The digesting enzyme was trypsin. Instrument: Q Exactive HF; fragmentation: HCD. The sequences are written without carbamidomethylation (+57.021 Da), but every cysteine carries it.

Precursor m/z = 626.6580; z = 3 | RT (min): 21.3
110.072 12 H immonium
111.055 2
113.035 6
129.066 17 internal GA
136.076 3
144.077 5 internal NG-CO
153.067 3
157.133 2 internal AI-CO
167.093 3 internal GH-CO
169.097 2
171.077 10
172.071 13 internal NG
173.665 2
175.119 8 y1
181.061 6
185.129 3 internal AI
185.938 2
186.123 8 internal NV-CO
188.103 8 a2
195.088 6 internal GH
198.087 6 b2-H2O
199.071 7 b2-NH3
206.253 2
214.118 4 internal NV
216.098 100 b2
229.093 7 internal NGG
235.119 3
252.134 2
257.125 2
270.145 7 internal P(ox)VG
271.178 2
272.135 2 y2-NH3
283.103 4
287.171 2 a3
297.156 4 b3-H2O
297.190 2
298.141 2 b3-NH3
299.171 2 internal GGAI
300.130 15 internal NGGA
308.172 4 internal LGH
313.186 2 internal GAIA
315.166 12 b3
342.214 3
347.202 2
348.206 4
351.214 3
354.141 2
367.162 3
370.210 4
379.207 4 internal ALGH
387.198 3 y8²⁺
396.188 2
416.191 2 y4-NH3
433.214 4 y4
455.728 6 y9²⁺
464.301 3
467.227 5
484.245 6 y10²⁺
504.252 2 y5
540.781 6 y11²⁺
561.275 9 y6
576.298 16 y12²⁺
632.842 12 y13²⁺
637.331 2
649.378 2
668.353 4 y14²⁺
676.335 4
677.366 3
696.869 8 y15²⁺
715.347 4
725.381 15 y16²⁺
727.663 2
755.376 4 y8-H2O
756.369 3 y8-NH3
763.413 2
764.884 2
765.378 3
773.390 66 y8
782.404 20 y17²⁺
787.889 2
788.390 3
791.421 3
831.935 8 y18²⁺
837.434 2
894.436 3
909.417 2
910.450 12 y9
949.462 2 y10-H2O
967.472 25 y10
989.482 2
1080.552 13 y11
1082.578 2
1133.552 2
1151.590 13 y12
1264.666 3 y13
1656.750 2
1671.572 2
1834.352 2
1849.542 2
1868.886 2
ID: TNVNGGAIALGHP(ox)VGASGNR (confidence 45%); else anything else (confidence 55%)
Measured neutral mass: 1876.952 Da